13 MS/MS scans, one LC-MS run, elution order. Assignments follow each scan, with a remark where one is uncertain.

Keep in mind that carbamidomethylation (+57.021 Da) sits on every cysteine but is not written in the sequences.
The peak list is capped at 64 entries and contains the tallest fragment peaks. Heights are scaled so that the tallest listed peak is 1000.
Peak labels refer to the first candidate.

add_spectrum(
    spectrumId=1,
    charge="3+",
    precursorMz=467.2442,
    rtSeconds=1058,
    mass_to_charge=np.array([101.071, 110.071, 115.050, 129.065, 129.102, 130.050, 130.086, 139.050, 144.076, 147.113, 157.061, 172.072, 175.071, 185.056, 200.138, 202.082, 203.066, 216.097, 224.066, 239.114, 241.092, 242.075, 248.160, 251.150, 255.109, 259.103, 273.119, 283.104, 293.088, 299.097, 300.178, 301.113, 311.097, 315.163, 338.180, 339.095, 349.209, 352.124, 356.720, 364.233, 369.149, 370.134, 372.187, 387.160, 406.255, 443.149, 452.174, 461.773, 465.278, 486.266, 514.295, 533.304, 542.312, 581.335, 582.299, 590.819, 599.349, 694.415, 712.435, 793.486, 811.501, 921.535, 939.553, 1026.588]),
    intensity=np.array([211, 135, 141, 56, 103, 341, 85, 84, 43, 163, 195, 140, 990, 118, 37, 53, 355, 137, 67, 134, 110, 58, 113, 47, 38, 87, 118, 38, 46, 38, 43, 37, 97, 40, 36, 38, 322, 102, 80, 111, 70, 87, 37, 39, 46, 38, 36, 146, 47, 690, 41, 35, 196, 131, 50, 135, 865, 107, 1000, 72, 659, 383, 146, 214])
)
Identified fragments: 101.071 = Imm-Q; 110.071 = Imm-H; 129.102 = y1-H2O+; 130.086 = y1-NH3+; 144.076 = int. NG-CO; 147.113 = y1+; 172.072 = int. NG; 175.071 = a2+; 185.056 = b2-H2O+; 202.082 = int. SN; 203.066 = b2+; 216.097 = int. SQ; 239.114 = int. HT; 241.092 = int. SNG-H2O; 248.160 = y2+; 251.150 = int. LH; 255.109 = int. GSQ-H2O; 259.103 = int. SNG; 273.119 = int. GSQ; 299.097 = b3-H2O+; 300.178 = y5++; 315.163 = int. SQV; 349.209 = y3+; 356.720 = y6++; 364.233 = int. ILH; 372.187 = int. GSQV; 387.160 = int. NGSQ; 406.255 = y7++; 443.149 = b5-H2O+; 461.773 = y8-NH3++; 465.278 = int. ILHT; 486.266 = y4+; 533.304 = y10-H2O++; 542.312 = y10++; 581.335 = y5-H2O+; 590.819 = y11-NH3++; 599.349 = y5+; 712.435 = y6+; 793.486 = y7-H2O+; 811.501 = y7+; 939.553 = y8+; 1026.588 = y9+
Ranking:
#1 DSNGSQVILHTTK (0.99)
Theoretical neutral mass: 1398.7103 Da | Precursor error: +0.3 ppm | Order not shown by the fragments: D1-S2

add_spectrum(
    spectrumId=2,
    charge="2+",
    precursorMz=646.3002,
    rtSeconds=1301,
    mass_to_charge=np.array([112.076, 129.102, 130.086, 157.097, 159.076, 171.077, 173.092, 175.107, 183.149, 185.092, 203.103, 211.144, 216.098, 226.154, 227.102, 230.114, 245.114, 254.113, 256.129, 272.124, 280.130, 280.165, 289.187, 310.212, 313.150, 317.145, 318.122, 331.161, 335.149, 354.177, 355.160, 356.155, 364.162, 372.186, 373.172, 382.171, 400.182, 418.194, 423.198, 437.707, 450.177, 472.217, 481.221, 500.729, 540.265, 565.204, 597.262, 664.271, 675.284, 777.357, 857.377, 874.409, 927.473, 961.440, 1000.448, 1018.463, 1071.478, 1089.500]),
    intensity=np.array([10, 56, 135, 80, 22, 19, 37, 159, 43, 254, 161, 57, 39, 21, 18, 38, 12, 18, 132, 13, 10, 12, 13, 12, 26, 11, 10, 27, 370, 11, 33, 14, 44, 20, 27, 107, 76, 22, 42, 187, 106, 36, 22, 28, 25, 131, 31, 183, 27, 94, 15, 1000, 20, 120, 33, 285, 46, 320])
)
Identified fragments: 173.092 = int. TA; 175.107 = a2+; 183.149 = int. PL-CO; 185.092 = b2-H2O+; 203.103 = b2+; 211.144 = int. PL; 216.098 = int. AGS; 230.114 = int. TAG; 256.129 = b3-H2O+; 310.212 = int. PLV; 313.150 = b4-H2O+; 317.145 = int. TAGS; 318.122 = y2-NH3+; 331.161 = b4+; 335.149 = y2+; 400.182 = b5-H2O+; 418.194 = b5+; 437.707 = y7++; 450.177 = y3+; 472.217 = y8-H2O++; 481.221 = y8++; 500.729 = y9-H2O++; 540.265 = int. PLVDD; 565.204 = y4+; 664.271 = y5+; 777.357 = y6+; 857.377 = y7-NH3+; 874.409 = y7+; 961.440 = y8+; 1000.448 = y9-H2O+; 1018.463 = y9+; 1089.500 = y10+
Ranking:
#1 TTAGSPLVDDCR (0.99)
Theoretical neutral mass: 1290.5874 Da | Precursor error: -1.2 ppm | Order not shown by the fragments: C11-R12

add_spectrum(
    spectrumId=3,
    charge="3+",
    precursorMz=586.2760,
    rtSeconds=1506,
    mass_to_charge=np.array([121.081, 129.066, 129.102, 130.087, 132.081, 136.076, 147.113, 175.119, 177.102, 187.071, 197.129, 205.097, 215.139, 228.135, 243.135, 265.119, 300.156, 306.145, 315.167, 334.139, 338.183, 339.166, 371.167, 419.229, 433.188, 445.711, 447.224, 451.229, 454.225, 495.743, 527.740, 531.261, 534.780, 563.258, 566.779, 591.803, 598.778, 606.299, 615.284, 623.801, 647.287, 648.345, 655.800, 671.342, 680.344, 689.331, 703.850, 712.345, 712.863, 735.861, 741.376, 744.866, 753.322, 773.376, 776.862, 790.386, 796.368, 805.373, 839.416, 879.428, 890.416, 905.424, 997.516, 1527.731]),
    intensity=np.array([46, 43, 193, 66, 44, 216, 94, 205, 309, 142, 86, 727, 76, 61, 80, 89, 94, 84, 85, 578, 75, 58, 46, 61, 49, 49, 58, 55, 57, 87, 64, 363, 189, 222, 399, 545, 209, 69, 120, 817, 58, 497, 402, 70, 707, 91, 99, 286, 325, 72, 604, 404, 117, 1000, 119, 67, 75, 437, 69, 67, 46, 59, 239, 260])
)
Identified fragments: 175.119 = y1+; 177.102 = a2+; 205.097 = b2+; 300.156 = int. GEL; 306.145 = a3+; 334.139 = b3+; 419.229 = a4+; 445.711 = y7-NH3++; 447.224 = b4+; 454.225 = y7++; 495.743 = y8-CH4SO++; 527.740 = y8++; 531.261 = y9-CH4SO++; 563.258 = y9++; 566.779 = y10-CH4SO++; 598.778 = y10++; 623.801 = y11-CH4SO++; 647.287 = y11-NH3++; 655.800 = y11++; 680.344 = y12-CH4SO++; 712.345 = y12++; 744.866 = y13-CH4SO++; 773.376 = y14-CH4SO++; 776.862 = y13++; 796.368 = y14-H2O++; 805.373 = y14++; 890.416 = y7-NH3+
Ranking:
#1 FGELNAAM[Oxidation]TAEM[Oxidation]QRR (0.99)
Theoretical neutral mass: 1755.8032 Da | Precursor error: +1.7 ppm | Order not shown by the fragments: T9-R14

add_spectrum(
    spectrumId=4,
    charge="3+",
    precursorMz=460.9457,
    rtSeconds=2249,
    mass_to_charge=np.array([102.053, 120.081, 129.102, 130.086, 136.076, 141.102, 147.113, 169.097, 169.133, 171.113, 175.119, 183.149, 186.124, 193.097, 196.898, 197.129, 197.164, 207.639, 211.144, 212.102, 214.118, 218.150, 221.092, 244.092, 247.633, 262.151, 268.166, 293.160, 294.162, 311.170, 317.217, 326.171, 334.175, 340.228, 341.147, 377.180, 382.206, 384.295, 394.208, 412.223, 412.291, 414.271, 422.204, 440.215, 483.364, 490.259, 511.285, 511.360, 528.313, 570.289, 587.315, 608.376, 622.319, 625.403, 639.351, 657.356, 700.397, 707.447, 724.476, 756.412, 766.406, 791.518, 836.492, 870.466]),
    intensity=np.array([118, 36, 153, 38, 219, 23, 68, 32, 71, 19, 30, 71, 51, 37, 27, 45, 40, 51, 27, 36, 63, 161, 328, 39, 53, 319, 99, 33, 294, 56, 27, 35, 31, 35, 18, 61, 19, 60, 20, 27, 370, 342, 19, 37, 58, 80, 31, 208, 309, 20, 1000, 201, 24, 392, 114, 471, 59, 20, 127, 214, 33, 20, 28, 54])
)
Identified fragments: 129.102 = y1-H2O+; 130.086 = y1-NH3+; 141.102 = b3-H2O++; 147.113 = y1+; 169.133 = int. PV-CO; 171.113 = int. LG; 186.124 = int. VN-CO; 197.129 = int. PV; 207.639 = y4++; 212.102 = int. NP; 214.118 = int. VN; 218.150 = y2+; 244.092 = int. EN; 268.166 = int. PVA; 311.170 = int. NPV; 317.217 = y3+; 341.147 = int. ENP; 382.206 = int. NPVA; 384.295 = a4+; 412.291 = b4+; 414.271 = y4+; 440.215 = int. VENP; 483.364 = a5+; 511.285 = y5-NH3+; 511.360 = b5+; 528.313 = y5+; 608.376 = b6-NH3+; 625.403 = b6+; 639.351 = y6-H2O+; 657.356 = y6+; 707.447 = b7-NH3+; 724.476 = b7+; 836.492 = b8-NH3+; 870.466 = y8+
Ranking:
#1 KLGIVNVENPVAK (0.98)
Theoretical neutral mass: 1379.8136 Da | Precursor error: +1.2 ppm | Order not shown by the fragments: K1-I4
Looks chimeric with: YGLPLDSR (2+), giving 175.119 = y1+; 221.092 = b2+; 262.151 = y2+; 334.175 = b3+; 377.180 = y3+; 490.259 = y4+; 587.315 = y5+; 700.397 = y6+

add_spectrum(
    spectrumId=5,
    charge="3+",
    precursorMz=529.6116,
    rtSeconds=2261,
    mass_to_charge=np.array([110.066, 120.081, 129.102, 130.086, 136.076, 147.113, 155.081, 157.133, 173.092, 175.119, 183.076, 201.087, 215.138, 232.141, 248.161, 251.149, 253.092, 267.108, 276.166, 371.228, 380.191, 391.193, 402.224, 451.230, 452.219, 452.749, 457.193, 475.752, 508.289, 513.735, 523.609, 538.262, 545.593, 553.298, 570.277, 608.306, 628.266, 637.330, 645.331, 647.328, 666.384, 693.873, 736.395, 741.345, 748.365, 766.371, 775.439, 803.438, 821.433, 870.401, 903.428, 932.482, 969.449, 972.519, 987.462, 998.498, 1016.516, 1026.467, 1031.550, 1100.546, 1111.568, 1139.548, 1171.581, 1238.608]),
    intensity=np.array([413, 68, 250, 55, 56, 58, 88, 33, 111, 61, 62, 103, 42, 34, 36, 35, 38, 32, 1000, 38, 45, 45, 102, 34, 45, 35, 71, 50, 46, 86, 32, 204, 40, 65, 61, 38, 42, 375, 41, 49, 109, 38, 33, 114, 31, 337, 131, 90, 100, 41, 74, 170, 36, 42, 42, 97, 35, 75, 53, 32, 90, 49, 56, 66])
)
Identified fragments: 120.081 = Imm-F; 173.092 = a2+; 175.119 = y1+; 183.076 = b2-H2O+; 201.087 = b2+; 251.149 = int. LH; 267.108 = int. HE; 276.166 = y2+; 371.228 = int. IKE; 380.191 = int. ELH; 391.193 = y3+; 402.224 = b7-H2O++; 452.219 = y7++; 475.752 = b8++; 508.289 = int. KELH; 523.609 = prec-H2O+++; 538.262 = y4+; 553.298 = b5-H2O+; 637.330 = y5+; 647.328 = b11-H2O++; 666.384 = b6-H2O+; 693.873 = y11++; 748.365 = y6-H2O+; 766.371 = y6+; 803.438 = b7-H2O+; 903.428 = y7+; 932.482 = b8-H2O+; 998.498 = y8-H2O+; 1016.516 = y8+; 1031.550 = b9-H2O+
Ranking:
#1 EAIKELHEVFDTR (0.99)
Theoretical neutral mass: 1585.8100 Da | Precursor error: +1.9 ppm | Order not shown by the fragments: E1-A2, I3-E5
Looks chimeric with: HDYRPEDLIVHSGDYATK (4+), giving 147.113 = y1+; 248.161 = y2+; 253.092 = b2+; 741.345 = y7+; 1026.467 = b8+; 1139.548 = b9+; 1238.608 = b10+

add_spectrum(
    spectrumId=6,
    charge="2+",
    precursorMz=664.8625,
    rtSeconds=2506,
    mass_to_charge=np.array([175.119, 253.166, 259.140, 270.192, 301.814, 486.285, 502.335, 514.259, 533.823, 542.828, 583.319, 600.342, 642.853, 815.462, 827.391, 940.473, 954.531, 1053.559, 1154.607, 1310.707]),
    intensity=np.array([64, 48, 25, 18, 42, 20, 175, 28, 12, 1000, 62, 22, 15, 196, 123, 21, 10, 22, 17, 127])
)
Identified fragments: 175.119 = y1+; 259.140 = y2-NH3+; 270.192 = int. IR; 486.285 = y8++; 502.335 = y4+; 514.259 = b4+; 533.823 = y9-H2O++; 542.828 = y9++; 600.342 = y10++; 815.462 = y7+; 827.391 = b7+; 940.473 = b8+; 954.531 = y8-NH3+; 1053.559 = b9+; 1154.607 = b10+
Ranking:
#1 EDIRPTDILTR (0.99)
Theoretical neutral mass: 1327.7096 Da | Precursor error: +0.7 ppm | Order not shown by the fragments: P5-D7

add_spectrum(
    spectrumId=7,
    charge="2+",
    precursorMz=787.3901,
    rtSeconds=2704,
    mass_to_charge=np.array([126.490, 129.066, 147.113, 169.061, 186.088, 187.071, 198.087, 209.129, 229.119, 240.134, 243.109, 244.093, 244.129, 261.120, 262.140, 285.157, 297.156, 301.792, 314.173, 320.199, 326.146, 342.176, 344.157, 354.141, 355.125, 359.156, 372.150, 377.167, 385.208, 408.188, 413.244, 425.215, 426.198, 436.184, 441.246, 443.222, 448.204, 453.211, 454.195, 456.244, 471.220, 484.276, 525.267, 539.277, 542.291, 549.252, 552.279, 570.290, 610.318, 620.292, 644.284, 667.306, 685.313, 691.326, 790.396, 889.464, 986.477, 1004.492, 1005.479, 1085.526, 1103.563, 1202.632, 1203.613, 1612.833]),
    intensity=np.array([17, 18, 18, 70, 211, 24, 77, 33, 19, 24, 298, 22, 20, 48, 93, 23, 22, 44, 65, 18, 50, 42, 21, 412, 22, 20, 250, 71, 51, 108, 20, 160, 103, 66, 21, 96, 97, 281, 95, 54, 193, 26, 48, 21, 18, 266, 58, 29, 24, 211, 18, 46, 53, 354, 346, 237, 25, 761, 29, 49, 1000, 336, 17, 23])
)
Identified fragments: 147.113 = y1+; 169.061 = b2-H2O+; 186.088 = int. GQ; 187.071 = b2+; 243.109 = int. GGQ; 244.093 = b3+; 244.129 = y2-H2O+; 262.140 = y2+; 285.157 = int. GQV; 314.173 = int. VVD; 342.176 = int. GGQV; 344.157 = a4+; 354.141 = b4-H2O+; 355.125 = b4-NH3+; 359.156 = y3-H2O+; 372.150 = b4+; 377.167 = y3+; 385.208 = int. DVVA; 443.222 = a5+; 448.204 = y4+; 453.211 = b5-H2O+; 454.195 = b5-NH3+; 471.220 = b5+; 542.291 = a6+; 549.252 = y5+; 552.279 = y11++; 570.290 = b6+; 620.292 = y6+; 667.306 = b7-H2O+; 685.313 = b7+; 691.326 = y7+; 790.396 = y8+; 889.464 = y9+; 986.477 = y10-H2O+; 1004.492 = y10+; 1103.563 = y11+; 1202.632 = y12+
Ranking:
#1 EGGQVVDVVAATADDK (0.99)
Theoretical neutral mass: 1572.7631 Da | Precursor error: +1.6 ppm | Order not shown by the fragments: E1-G2

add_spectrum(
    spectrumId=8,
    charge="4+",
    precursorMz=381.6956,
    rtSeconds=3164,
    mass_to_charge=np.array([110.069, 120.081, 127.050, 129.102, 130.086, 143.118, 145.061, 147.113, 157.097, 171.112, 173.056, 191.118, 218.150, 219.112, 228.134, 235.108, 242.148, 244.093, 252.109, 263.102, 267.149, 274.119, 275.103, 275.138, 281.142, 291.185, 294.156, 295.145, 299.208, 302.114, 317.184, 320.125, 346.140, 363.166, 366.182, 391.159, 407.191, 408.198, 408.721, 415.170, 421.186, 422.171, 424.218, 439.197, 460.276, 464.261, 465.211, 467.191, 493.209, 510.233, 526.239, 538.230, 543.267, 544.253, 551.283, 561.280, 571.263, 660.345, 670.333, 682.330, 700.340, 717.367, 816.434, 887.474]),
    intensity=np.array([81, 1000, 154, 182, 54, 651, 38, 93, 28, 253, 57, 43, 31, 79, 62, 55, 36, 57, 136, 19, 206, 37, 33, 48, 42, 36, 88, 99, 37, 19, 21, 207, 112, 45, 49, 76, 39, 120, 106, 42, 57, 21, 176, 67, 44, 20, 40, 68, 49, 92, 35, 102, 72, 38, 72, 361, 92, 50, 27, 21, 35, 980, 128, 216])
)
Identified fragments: 120.081 = Imm-F; 129.102 = y1-H2O+; 130.086 = y1-NH3+; 143.118 = int. AV-CO; 145.061 = a2+; 147.113 = y1+; 157.097 = int. VG; 171.112 = int. AV; 173.056 = b2+; 191.118 = int. FA-CO; 219.112 = int. FA; 228.134 = int. AVG; 235.108 = int. DF-CO; 242.148 = int. AVA; 252.109 = int. HN; 263.102 = int. DF; 267.149 = int. FF-CO; 281.142 = y4++; 294.156 = int. GVH; 295.145 = int. FF; 302.114 = b3-H2O+; 320.125 = b3+; 366.182 = int. FFA; 407.191 = y3-NH3+; 408.198 = int. GVHN; 408.721 = y7++; 415.170 = int. HNY; 424.218 = y3+; 439.197 = a4+; 467.191 = b4+; 510.233 = a5+; 538.230 = b5+; 543.267 = y4-H2O+; 544.253 = y4-NH3+; 561.280 = y4+; 660.345 = y5+; 700.340 = y6-NH3+; 717.367 = y6+; 816.434 = y7+; 887.474 = y8+
Ranking:
#1 GDFFAVAVGVHNYK (0.99)
Theoretical neutral mass: 1522.7569 Da | Precursor error: -2.3 ppm | Order not shown by the fragments: G1-D2, N12-Y13

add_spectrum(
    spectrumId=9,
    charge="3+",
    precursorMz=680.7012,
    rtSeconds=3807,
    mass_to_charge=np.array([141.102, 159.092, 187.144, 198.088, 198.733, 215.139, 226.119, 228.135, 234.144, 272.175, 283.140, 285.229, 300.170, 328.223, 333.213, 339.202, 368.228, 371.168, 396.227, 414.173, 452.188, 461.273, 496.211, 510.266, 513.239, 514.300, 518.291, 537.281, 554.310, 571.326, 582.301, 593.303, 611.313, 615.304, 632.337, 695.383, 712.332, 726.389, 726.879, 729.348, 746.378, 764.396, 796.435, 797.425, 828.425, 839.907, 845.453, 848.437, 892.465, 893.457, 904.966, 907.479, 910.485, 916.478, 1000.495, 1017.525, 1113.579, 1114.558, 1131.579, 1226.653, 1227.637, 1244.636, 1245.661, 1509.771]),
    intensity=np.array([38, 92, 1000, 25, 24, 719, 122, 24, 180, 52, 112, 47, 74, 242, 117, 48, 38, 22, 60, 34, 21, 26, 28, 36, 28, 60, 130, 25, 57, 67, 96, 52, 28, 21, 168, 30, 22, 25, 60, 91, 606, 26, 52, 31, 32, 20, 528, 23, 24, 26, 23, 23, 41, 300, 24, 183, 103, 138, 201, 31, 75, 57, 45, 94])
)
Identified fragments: 159.092 = Imm-W; 187.144 = a2+; 215.139 = b2+; 226.119 = int. PQ; 228.135 = int. LN; 234.144 = y2+; 272.175 = int. LW-CO; 283.140 = int. GPQ; 300.170 = int. LW; 328.223 = b3+; 333.213 = y3+; 339.202 = int. PQL; 396.227 = int. GPQL; 414.173 = int. NNGQ; 461.273 = y4+; 514.300 = b4+; 518.291 = y5+; 571.326 = b5+; 615.304 = y6-NH3+; 632.337 = y6+; 726.389 = y14-H2O++; 726.879 = y14-NH3++; 729.348 = y7-NH3+; 746.378 = y7+; 796.435 = b7+; 828.425 = y8-NH3+; 845.453 = y8+; 848.437 = y16-NH3++; 904.966 = y17-NH3++; 916.478 = y9+; 1000.495 = y10-NH3+; 1017.525 = y10+; 1113.579 = y11-H2O+; 1114.558 = y11-NH3+; 1131.579 = y11+; 1226.653 = y12-H2O+; 1227.637 = y12-NH3+; 1244.636 = y12+; 1509.771 = y15-NH3+
Ranking:
#1 TILWGPQLNTAVNNGQVSK (0.99)
Theoretical neutral mass: 2039.0800 Da | Precursor error: +0.9 ppm | Order not shown by the fragments: T1-I2, P6-Q7, S18-K19

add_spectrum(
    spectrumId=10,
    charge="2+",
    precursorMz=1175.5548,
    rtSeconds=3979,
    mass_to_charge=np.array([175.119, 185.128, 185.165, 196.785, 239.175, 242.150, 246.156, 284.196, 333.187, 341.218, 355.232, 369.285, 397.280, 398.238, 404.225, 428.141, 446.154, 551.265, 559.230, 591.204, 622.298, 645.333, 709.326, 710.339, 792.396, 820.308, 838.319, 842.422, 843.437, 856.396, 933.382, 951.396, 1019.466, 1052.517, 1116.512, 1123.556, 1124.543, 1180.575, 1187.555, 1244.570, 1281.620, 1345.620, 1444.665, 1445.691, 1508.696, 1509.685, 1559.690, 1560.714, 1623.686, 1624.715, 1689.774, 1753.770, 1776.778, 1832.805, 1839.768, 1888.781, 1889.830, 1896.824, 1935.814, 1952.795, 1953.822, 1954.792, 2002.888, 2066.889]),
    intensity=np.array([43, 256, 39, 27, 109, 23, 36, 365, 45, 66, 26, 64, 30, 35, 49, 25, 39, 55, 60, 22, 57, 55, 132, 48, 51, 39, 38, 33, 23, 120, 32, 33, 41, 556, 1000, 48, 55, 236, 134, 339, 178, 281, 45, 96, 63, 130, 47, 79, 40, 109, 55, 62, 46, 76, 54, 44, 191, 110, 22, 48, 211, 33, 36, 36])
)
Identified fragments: 175.119 = y1+; 185.128 = b2+; 246.156 = y2+; 284.196 = b3+; 333.187 = y3+; 341.218 = int. AVIG; 369.285 = a4+; 397.280 = b4+; 404.225 = y4+; 551.265 = y5+; 622.298 = y6+; 645.333 = y7-CH4SO+; 709.326 = y7+; 792.396 = y8-CH4SO+; 842.422 = b9+; 856.396 = y8+; 1019.466 = y9+; 1052.517 = y10-CH4SO+; 1116.512 = y10+; 1123.556 = y11-CH4SO+; 1180.575 = y12-CH4SO+; 1187.555 = y11+; 1244.570 = y12+; 1281.620 = y13-CH4SO+; 1345.620 = y13+; 1508.696 = y14+; 1832.805 = y18-CH4SO+; 1839.768 = y17+; 1889.830 = y19-CH4SO+; 1896.824 = y18+; 1935.814 = y19-H2O+; 1953.822 = y19+; 2066.889 = y20+
Ranking:
#1 IAVIGGSEDYTGAPYFSAM[Oxidation]ASAR (0.99)
Theoretical neutral mass: 2349.0947 Da | Precursor error: +0.1 ppm | Order not shown by the fragments: I1-A2, S7-D9

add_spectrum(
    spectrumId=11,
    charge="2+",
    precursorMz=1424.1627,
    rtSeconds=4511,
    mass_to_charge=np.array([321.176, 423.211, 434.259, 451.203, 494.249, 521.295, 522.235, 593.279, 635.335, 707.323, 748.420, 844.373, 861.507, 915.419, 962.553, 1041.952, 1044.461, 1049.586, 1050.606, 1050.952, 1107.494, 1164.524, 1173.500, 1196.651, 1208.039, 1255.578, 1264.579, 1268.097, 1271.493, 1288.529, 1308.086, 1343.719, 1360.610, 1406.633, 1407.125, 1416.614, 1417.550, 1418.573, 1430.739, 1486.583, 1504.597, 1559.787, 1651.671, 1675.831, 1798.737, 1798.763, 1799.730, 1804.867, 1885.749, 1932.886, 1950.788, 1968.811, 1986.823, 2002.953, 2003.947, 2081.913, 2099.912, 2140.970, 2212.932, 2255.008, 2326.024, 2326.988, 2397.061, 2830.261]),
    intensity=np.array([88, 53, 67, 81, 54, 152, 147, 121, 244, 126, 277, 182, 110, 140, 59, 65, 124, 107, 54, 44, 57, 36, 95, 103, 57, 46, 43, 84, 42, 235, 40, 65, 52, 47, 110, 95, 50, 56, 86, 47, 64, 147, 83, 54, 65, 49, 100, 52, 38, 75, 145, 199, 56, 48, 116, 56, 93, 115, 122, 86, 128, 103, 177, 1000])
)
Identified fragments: 321.176 = y3+; 423.211 = a5+; 434.259 = y4+; 451.203 = b5+; 494.249 = a6+; 521.295 = y5+; 522.235 = b6+; 593.279 = b7+; 635.335 = y6+; 707.323 = b8+; 748.420 = y7+; 844.373 = b9+; 861.507 = y8+; 915.419 = b10+; 962.553 = y9+; 1041.952 = b20-NH3++; 1044.461 = b11+; 1049.586 = y10+; 1173.500 = b12+; 1196.651 = y11+; 1255.578 = b24-NH3++; 1271.493 = b13-NH3+; 1288.529 = b13+; 1343.719 = y12+; 1417.550 = b14+; 1430.739 = y13+; 1486.583 = b15-H2O+; 1504.597 = b15+; 1559.787 = y14+; 1651.671 = b16+; 1798.737 = b17+; 1799.730 = b17+ iso1; 1885.749 = b18+; 1932.886 = y17+; 1968.811 = b19-H2O+; 1986.823 = b19+; 2003.947 = y18+; 2081.913 = b20-H2O+; 2099.912 = b20+; 2140.970 = y19+; 2255.008 = y20+; 2326.988 = b22+; 2397.061 = b23-NH3+
Ranking:
#1 GAANHAANHAEEDESFFSTILNSLSSK (0.99)
Theoretical neutral mass: 2846.3107 Da | Precursor error: +0.0 ppm | Order not shown by the fragments: G1-H5, S25-K27

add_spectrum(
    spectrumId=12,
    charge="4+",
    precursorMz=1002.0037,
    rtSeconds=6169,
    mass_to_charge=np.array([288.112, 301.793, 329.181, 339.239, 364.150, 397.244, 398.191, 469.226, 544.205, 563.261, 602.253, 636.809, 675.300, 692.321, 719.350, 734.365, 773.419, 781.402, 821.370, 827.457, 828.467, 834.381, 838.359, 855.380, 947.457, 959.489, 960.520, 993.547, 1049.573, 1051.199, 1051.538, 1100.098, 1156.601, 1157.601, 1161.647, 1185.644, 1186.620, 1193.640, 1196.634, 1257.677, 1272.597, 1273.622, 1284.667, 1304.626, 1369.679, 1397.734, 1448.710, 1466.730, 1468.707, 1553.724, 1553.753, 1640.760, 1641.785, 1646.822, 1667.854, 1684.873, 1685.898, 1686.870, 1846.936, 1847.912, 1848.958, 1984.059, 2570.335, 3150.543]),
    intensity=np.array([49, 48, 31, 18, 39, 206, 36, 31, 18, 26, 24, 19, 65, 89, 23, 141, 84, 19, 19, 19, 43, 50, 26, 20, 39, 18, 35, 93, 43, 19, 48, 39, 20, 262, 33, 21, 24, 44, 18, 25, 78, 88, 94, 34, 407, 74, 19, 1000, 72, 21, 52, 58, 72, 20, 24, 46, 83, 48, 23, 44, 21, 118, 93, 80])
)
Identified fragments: 329.181 = int. TNL; 364.150 = b3+; 636.809 = y12++; 675.300 = b6-NH3+; 692.321 = b6+; 773.419 = y7+; 838.359 = b7-NH3+; 855.380 = b7+; 959.489 = y9+; 1272.597 = y12+; 1369.679 = y13+; 1448.710 = y14-H2O+; 1466.730 = y14+; 1553.753 = y15+; 1640.760 = y16+; 1848.958 = y18-H2O+; 3150.543 = y29+
Ranking:
#1 AYETNLYPLFEGLDRVEQLLSSPPPSEADSQGTKPR (0.90)
Theoretical neutral mass: 4003.9803 Da | Precursor error: +1.3 ppm | Order not shown by the fragments: A1-E3, T4-L6, P8-L20, P25-E27, A28-D29, S30-R36

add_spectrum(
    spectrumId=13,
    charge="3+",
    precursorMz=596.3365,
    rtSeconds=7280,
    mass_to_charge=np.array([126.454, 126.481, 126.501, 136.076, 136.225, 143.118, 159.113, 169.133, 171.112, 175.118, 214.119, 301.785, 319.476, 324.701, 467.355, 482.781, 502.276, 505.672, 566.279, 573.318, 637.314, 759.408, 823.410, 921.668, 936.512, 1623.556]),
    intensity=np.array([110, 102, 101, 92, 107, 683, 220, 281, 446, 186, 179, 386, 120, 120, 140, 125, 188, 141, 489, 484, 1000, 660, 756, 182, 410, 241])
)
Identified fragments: 143.118 = a2+; 171.112 = b2+; 175.118 = y1+; 214.119 = int. VN; 502.276 = y4-CH4SO+; 566.279 = y4+; 573.318 = y5-CH4SO+; 637.314 = y5+; 759.408 = y14++; 823.410 = y7+; 936.512 = y8+
Ranking:
#1 GIVNPVGTILSVAMM[Oxidation]LR (0.55)
#2 GIVNPVGTILSVAM[Oxidation]MLR (0.35)

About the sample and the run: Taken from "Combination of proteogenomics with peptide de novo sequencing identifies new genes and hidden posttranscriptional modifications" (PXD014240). Material from Sordaria macrospora was analysed. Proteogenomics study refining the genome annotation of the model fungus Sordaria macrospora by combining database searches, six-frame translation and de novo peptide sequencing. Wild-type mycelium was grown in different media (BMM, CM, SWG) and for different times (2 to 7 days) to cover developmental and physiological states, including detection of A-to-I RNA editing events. Sample conditions: strain: R19027 (wild type); genotype: wild type; genome: PRJNA391581; material: mycelium; time: 7 days; medium: BMM liquid medium; method: trypsin digestion, pH 8. The digest was prepared with trypsin.